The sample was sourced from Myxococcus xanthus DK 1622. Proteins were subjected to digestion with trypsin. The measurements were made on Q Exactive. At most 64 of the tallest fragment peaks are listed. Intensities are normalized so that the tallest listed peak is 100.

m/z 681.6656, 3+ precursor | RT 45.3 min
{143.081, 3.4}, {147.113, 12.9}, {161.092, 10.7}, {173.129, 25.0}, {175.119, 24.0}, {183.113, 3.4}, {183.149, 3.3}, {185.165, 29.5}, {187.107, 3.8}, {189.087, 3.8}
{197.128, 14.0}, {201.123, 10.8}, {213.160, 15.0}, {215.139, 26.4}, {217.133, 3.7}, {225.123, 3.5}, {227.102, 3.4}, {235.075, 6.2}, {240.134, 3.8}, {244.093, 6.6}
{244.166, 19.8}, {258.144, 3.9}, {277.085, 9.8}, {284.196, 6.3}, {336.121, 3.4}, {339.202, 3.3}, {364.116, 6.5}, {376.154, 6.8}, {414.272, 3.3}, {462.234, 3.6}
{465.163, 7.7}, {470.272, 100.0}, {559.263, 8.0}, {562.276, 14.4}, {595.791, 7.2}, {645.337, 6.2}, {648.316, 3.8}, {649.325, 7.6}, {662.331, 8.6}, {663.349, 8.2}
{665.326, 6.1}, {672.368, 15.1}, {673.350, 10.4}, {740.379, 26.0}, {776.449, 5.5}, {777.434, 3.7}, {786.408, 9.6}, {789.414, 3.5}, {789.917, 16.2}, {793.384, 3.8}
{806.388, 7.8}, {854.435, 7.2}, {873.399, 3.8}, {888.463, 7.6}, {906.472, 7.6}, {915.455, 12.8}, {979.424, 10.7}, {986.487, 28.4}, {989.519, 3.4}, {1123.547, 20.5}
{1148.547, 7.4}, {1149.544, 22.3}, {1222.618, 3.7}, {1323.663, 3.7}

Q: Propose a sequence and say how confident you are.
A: TSM(ox)EVGVTVHAENPLTGER (99%)

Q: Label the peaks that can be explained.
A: 161.092 = a2; 175.119 = y1; 189.087 = b2; 240.134 = internal GVT-H2O; 258.144 = internal GVT; 336.121 = b3; 364.116 = internal SM(ox)E; 376.154 = internal M(ox)EV; 462.234 = y4; 465.163 = b4; 562.276 = y10(2+); 662.331 = y12(2+); 672.368 = y6; 740.379 = y14(2+); 786.408 = y7; 789.917 = y15(2+); 854.435 = y16(2+); 915.455 = y8; 986.487 = y9; 1123.547 = y10; 1222.618 = y11; 1323.663 = y12

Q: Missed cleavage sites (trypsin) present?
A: None.

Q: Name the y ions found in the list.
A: y1, y4, y6, y7, y8, y9, y10, y11, y12, y14, y15 and y16.

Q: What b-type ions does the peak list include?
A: b2, b3 and b4.

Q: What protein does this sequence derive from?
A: Thioesterase domain protein (MXAN_2590, Q1D964), residues 88 to 106.